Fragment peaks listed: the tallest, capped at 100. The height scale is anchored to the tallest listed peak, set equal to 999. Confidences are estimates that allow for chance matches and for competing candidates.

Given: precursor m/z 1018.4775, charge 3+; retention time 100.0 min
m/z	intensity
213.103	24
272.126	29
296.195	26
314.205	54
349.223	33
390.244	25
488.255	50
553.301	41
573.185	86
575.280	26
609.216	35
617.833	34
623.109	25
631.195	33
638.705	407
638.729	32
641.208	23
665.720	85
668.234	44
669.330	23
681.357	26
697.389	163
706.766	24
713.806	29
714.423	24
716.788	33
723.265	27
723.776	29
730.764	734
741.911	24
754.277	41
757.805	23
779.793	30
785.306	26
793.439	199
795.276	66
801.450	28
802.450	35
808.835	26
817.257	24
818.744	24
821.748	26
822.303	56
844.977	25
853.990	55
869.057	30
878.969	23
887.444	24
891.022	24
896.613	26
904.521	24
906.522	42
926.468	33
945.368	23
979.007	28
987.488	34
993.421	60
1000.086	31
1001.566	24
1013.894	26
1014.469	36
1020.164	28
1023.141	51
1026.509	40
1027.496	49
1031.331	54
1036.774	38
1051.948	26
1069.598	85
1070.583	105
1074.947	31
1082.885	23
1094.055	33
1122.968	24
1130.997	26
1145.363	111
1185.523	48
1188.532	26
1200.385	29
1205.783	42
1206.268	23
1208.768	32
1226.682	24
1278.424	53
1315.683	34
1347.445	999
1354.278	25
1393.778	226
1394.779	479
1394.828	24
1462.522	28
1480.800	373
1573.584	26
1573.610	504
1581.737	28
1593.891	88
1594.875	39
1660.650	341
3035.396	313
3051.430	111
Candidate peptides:
1. LSGC(+57.02)M(+15.99)VTEEGC(+57.02)GYLSAALSSNLIAFC(+57.02)VK 0.45
2. LHRPM(+15.99)EGMSFVEGSGHHAAGQAPASRYR selected as M+1 0.15
Measured neutral mass: 3052.411 Da
Fragment assignments (top candidate): y13 = 1393.78, y13++ = 697.39, y14 = 1480.80, y15 = 1593.89, y16++ = 878.97, y18++ = 987.49, b14 = 1573.61, b15 = 1660.65, y11-NH3++ = 617.83

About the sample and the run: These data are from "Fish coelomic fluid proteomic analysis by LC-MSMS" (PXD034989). Proteins were subjected to digestion with trypsin. The experiment used timsTOF Pro as its mass spectrometer.